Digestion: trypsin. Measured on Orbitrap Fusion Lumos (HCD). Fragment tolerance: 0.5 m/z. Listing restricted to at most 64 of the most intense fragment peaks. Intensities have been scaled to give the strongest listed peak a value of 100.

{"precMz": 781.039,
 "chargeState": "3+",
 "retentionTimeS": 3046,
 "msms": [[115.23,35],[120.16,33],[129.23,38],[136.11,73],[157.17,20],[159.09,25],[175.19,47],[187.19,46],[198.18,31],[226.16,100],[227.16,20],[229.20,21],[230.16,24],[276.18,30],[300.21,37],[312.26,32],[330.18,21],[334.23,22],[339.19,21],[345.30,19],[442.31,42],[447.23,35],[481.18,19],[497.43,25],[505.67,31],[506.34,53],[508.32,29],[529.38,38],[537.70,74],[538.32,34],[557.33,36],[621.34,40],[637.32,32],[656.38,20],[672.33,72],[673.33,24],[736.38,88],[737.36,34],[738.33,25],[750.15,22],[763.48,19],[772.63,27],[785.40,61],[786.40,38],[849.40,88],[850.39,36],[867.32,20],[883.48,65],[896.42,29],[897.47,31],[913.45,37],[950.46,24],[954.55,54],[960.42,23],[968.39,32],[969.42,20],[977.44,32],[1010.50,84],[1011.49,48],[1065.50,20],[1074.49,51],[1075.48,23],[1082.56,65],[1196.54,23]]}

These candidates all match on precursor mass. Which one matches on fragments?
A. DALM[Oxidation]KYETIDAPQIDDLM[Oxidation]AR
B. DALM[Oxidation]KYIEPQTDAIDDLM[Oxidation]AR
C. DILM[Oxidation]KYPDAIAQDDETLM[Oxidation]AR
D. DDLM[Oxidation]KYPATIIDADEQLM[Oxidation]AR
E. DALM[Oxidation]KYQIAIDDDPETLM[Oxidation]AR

Option A, DALM[Oxidation]KYETIDAPQIDDLM[Oxidation]AR. Count of matched b and y ions: 16 for A, 10 for B, 4 for C, 4 for D and 8 for E.

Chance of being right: 99%
Labelled peaks:
- 849.40: y7
- 736.38: y6
- 136.11: imm. Y
- 506.34: y4
- 1074.49: y9
- 175.19: y1
- 187.19: b2
- 621.34: y5
- 300.21: b3
- 850.39: y7 iso1
- 557.33: b5-H2O
- 447.23: b4
- 737.36: y6 iso1
- 968.39: b8
- 977.44: y8
- 159.09: a2
- 950.46: b8-H2O
- 1075.48: y9 iso1
- 1196.54: b10
- 960.42: y8-NH3
- 229.20: y2-NH3
- 867.32: b7
- 157.17: y1-H2O
- 969.42: b8 iso1